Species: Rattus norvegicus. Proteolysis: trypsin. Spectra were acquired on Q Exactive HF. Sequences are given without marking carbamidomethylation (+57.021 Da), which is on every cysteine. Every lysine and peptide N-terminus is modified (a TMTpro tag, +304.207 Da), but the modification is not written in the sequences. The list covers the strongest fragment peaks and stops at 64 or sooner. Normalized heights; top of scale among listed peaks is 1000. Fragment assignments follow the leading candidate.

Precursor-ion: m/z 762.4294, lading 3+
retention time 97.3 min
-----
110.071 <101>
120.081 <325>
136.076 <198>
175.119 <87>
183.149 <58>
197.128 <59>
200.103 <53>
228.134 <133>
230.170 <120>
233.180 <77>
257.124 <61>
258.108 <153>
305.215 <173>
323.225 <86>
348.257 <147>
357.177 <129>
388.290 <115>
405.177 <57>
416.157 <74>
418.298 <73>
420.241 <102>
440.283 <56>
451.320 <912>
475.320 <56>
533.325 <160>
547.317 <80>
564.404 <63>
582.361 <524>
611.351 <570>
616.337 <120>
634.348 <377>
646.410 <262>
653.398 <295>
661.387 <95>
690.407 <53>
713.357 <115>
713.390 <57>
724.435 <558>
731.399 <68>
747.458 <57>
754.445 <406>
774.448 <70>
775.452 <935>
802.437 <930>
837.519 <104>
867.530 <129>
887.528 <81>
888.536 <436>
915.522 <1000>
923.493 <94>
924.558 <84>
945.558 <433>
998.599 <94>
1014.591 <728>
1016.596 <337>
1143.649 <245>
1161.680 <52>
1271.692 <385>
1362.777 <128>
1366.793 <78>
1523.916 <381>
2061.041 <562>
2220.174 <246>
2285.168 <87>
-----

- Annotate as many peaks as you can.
  m/z 451.320: y1+ +K
m/z 582.361: y2+ +M
m/z 653.398: y3+ +A
m/z 754.445: y4+ +T
m/z 867.530: y5+ +L
m/z 1143.649: y7+ +EF
m/z 547.317: b2+ +NQ
m/z 634.348: b3+ +S
m/z 731.399: b4+ +P
m/z 802.437: b5+ +A
m/z 915.522: b6+ +I
m/z 1014.591: b7+ +V
m/z 1271.692: b9+ +QE
m/z 616.337: b3-H2O+
m/z 713.390: b4-H2O+
m/z 774.448: a5+
m/z 887.528: a6+
m/z 228.134: int(VQ)
m/z 258.108: int(QE)
m/z 357.177: int(VQE)
m/z 405.177: int(QEF)
m/z 120.081: immonium F
m/z 305.215: whole tag

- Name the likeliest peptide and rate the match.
  NQSPAIVQEFLTAMK 99%

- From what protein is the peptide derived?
  DNA-directed RNA polymerase III subunit RPC9 (Crcp, Q8VHM6), residues 60 to 74.